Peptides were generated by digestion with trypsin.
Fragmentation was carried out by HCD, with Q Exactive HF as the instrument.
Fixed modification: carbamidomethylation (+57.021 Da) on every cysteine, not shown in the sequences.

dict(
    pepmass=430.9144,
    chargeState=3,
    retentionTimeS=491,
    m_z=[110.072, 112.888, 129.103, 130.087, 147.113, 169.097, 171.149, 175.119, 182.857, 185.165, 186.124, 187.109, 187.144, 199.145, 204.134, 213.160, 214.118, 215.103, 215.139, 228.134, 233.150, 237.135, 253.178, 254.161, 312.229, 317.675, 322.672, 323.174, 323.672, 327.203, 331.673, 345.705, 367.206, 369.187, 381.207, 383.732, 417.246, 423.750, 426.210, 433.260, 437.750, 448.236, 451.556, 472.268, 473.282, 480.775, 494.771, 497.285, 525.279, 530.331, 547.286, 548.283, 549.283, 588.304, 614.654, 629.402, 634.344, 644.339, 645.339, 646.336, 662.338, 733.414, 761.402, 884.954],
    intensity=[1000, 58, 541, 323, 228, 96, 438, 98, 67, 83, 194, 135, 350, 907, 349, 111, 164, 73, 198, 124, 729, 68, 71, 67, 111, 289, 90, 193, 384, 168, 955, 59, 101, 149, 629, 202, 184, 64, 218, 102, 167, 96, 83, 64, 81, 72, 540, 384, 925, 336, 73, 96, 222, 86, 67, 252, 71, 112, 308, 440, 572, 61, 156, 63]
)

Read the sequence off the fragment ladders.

Neutral mass 1289.721 Da (precursor m/z 430.9144, 3+).

y fragments, read from the C-terminus, starting with one water and one proton (19.018):
y1 147.113: +128.095 = K
y2 204.134: +57.021 = G
y4 417.246: +213.112 = maybe G + R, or N + V; order not shown
y5 530.331: +113.085 = L/I
y6 629.402: +99.071 = V
Last y ion to whole peptide (MH+): 661.33 = a gap (residues unknown)

b ions: N-terminus first, starting mass one proton (1.007):
b2 254.161: +253.154 = maybe P + R; order not shown
b3 369.187: +115.026 = D
b4 426.210: +57.023 = G
b5 525.279: +99.069 = V
b6 662.338: +137.059 = H
b7 761.402: +99.064 = V

Sequence with mass gaps: [253.154]DGVHVL[213.112]GK. Leu and Ile weigh the same, so both are written L.

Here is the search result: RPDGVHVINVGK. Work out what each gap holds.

253.154 Da is RP, whose residues add up to 253.154.
213.112 Da is NV, whose residues add up to 213.111.
The peptide's calculated mass is 1289.720 Da.

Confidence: 0.99
Labelled peaks: 110.07 H immonium; 129.10 y1-H2O; 130.09 y1-NH3; 147.11 y1; 185.17 VI-CO internal; 186.12 y2-H2O; 187.11 y2-NH3; 204.13 y2; 213.16 VI internal; 214.12 NV internal; 228.13 IN internal; 237.14 b2-NH3; 254.16 b2; 327.20 VIN internal; 331.67 b6++; 369.19 b3; 381.21 b7++; 383.73 y7++; 417.25 y4; 426.21 b4; 437.75 b8++; 494.77 b9++; 497.29 a5; 525.28 b5; 530.33 y5; 629.40 y6; 634.34 a6; 662.34 b6; 733.41 a7; 761.40 b7